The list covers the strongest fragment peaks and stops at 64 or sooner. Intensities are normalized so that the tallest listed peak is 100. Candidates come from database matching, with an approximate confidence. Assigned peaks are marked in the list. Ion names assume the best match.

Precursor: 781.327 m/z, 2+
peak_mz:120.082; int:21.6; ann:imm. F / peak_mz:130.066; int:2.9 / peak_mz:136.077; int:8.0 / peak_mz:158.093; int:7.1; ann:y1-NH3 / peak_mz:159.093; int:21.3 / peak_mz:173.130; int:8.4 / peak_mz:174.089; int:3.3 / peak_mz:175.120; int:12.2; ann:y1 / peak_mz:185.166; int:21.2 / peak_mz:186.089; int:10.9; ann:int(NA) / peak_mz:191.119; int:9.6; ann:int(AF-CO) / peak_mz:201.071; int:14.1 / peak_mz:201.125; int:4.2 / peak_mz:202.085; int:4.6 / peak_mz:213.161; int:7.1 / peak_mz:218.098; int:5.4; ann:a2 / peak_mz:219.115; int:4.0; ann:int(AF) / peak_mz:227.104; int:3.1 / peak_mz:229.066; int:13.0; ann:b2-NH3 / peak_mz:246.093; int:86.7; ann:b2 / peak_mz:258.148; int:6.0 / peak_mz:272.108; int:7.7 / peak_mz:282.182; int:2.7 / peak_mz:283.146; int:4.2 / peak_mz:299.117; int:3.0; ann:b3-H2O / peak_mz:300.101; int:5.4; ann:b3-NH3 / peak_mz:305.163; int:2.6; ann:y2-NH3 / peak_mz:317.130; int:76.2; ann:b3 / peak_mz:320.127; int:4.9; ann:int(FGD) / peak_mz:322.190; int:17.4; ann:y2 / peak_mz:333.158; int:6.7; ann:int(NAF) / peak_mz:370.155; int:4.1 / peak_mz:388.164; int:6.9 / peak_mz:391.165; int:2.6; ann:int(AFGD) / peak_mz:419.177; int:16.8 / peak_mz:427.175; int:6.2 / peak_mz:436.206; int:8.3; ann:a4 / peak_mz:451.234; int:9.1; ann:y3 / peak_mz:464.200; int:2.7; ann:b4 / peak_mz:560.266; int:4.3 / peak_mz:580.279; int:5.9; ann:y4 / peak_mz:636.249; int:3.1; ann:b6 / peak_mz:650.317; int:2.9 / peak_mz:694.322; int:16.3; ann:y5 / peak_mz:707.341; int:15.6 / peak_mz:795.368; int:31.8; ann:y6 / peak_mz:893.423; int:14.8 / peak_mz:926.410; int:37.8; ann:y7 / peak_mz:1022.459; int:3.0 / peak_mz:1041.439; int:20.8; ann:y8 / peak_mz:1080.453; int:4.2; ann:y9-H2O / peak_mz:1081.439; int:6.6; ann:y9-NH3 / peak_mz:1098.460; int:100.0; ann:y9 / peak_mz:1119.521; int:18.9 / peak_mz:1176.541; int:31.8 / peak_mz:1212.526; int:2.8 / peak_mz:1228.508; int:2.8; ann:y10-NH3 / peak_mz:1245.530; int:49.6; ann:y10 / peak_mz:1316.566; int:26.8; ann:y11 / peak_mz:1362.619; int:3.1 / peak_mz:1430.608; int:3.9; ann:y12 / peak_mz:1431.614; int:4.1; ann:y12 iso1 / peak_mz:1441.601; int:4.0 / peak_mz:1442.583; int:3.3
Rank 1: MNAFGDMTNEEFR, firm, 99%
Mods: none | Formula: C65H96N18O23S2 | Theoretical neutral mass: 1560.6337 Da | Explained intensity: 71% | Cleavages seen: 12 of 12 | Protein match: Cathepsin L2 (CTSV, O60911) | Location: 77-89 | Organism: Homo sapiens | Order taken from the database: none

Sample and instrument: The sample was taken from Homo sapiens. Fragmentation | HCD.